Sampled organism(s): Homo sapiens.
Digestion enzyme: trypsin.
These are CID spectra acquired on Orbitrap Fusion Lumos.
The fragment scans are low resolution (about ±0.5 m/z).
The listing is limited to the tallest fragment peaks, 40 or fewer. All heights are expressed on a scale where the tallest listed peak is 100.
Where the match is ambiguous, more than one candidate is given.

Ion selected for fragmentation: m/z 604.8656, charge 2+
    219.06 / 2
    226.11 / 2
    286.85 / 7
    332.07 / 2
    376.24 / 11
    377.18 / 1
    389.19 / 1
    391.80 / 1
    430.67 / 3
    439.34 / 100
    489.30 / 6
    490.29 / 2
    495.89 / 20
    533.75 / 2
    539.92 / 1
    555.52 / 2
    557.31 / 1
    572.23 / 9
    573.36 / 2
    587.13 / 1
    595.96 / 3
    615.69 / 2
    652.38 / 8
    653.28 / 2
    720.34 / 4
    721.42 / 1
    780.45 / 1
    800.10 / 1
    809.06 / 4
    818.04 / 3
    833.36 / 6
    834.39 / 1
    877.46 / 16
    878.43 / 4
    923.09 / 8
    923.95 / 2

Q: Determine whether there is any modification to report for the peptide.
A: Yes, this peptide has a TMT 6/10/11-plex tag on K8.

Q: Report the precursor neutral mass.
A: Neutral mass: 1207.717 Da; formula: (m/z − 1.00728) × 2.

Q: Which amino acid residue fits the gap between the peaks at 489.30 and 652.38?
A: The spacing comes out at 163.08. That corresponds to tyrosine (Y), residue mass 163.06.

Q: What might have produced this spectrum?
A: FALPQYLK[+229.1629] (confident)

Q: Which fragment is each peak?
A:
- 219.06: b(2)
- 332.07: b(3)
- 376.24: y(1)
- 377.18: y(1) M+1
- 439.34: y(5)++
- 489.30: y(2)
- 490.29: y(2) M+1
- 495.89: y(6)++
- 557.31: b(5)
- 595.96: p-H2O++
- 652.38: y(3)
- 653.28: y(3) M+1
- 720.34: b(6)
- 721.42: b(6) M+1
- 833.36: b(7)
- 834.39: b(7) M+1
- 877.46: y(5)
- 878.43: y(5) M+1